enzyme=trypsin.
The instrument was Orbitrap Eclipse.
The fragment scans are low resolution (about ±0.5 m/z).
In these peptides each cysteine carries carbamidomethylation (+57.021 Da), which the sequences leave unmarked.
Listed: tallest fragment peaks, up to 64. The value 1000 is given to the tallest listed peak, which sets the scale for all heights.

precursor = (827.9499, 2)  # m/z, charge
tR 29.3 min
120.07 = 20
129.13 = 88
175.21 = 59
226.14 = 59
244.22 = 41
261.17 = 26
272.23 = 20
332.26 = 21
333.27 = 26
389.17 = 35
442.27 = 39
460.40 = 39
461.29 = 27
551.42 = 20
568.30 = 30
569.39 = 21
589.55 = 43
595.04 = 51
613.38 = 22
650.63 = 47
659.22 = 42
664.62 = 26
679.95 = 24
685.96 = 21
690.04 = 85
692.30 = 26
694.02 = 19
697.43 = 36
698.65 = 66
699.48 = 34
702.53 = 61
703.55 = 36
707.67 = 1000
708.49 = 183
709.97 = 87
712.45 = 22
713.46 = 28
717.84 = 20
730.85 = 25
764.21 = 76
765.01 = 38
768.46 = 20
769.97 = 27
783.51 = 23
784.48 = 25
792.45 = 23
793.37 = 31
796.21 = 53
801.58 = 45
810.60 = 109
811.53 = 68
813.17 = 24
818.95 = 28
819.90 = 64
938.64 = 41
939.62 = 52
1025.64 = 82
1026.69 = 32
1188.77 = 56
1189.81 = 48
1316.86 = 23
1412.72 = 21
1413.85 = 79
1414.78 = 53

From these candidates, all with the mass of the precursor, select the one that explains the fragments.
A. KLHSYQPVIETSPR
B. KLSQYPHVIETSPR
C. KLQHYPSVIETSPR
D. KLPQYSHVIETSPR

Selected: D, KLPQYSHVIETSPR. Counting the matched b and y ions gives 13 for A, 12 for B, 10 for C and 17 for D.

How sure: 99%
Fragment ions:
175.21  y1
272.23  y2
442.27  y4-H2O
460.40  y4
595.04  y10++
613.38  b5-NH3
702.53  y6
703.55  y6 isotope
707.67  y12++
764.21  y13++
783.51  y7-H2O
784.48  y7-NH3
801.58  y7
938.64  y8
1025.64  y9
1026.69  y9 isotope
1188.77  y10
1189.81  y10 isotope
1316.86  y11
1413.85  y12
1414.78  y12 isotope